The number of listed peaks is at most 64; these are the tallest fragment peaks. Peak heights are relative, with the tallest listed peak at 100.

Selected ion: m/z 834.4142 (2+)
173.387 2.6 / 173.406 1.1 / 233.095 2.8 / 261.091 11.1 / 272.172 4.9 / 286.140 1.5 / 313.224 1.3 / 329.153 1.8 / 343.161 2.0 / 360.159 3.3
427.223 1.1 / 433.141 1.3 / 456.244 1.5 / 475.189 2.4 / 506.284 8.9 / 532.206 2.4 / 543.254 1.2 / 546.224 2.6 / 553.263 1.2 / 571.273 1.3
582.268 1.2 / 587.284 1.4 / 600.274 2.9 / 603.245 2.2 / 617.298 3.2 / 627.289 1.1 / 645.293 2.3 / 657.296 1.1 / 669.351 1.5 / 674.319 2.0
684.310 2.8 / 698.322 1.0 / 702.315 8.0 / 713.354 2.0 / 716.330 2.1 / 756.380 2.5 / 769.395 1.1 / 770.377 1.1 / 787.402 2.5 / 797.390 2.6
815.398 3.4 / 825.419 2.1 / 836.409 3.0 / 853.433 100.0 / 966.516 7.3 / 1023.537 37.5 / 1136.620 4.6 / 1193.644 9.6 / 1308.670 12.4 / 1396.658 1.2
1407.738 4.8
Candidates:
1. MEVDGLGIPSYPHPR (firm, 99%)
Calculated monoisotopic mass: 1666.8137 Da
Error: +0.1 ppm
Share of listed intensity explained: 87%
Bond coverage: 11 of 14
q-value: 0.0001
Protein's organism: Ferrimicrobium acidiphilum
Measured neutral mass: 1666.814 Da
Labelled peaks: a2 233.095, b2 261.091, y2 272.172, int(DGL) 286.140, int(DGLG) 343.161, b3 360.159, y7++ 427.223, b4 475.189, y4 506.284, b5 532.206, int(PSYPH) 582.268, a6 617.298, b6 645.293, y5 669.351, a7 674.319, b7 702.315, y6 756.380, a8 787.402, b8-H2O 797.390, b8 815.398, y7-NH3 836.409, y7 853.433, y8 966.516, y9 1023.537, y10 1136.620, y11 1193.644, y12 1308.670, b13 1396.658, y13 1407.738

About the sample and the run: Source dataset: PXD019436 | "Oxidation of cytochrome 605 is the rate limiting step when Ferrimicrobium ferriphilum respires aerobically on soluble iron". The sample originates from Ferrimicrobium acidiphilum DSM 19497. Sample conditions: run type: fraction series; strain: DSM 19497; material: cells; fraction: basic reverse phase fraction 10. Cleaved with trypsin. For these measurements the instrument was Orbitrap Fusion and fragmentation was done by HCD.